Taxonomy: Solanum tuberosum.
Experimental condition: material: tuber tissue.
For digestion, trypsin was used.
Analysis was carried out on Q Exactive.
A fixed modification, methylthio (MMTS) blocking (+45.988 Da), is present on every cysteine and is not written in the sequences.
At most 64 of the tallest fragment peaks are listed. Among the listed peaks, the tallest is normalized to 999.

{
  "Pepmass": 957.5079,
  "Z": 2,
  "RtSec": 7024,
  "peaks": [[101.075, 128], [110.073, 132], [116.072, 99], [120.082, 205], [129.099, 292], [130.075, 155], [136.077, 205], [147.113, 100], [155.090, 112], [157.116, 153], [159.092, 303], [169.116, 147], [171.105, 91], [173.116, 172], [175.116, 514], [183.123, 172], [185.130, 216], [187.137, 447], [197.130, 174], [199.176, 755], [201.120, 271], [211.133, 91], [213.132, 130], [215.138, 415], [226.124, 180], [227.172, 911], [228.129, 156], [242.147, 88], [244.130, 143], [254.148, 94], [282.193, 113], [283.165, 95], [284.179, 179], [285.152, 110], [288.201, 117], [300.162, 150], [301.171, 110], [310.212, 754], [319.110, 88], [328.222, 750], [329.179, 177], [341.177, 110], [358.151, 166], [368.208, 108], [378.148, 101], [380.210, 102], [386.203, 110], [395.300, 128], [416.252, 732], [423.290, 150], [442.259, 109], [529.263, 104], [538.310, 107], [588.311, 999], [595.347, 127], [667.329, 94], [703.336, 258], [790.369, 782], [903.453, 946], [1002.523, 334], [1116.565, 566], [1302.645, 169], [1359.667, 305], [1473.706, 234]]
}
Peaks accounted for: 159.092 immonium W | 175.116 y1 | 197.130 int LT-H2O | 215.138 int LT | 288.201 y2 | 310.212 b3-H2O | 328.222 b3 | 329.179 int TLN | 358.151 int NGW | 386.203 int TLNG | 588.311 y5 | 595.347 b6-NH3 | 703.336 y6 | 790.369 y7 | 903.453 y8 | 1002.523 y9 | 1116.565 y10 | 1302.645 y11 | 1359.667 y12 | 1473.706 y13
Peptide call: LLTLNGWNVLSDGDQIR - very high, 99%
Formula: C84H136N24O27; Theoretical neutral mass: 1913.0007 Da; Explained intensity: 50%; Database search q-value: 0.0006; From protein: Protein tyrosine (LOC102603794, M1CYB0); Neutral mass: 1913.001 Da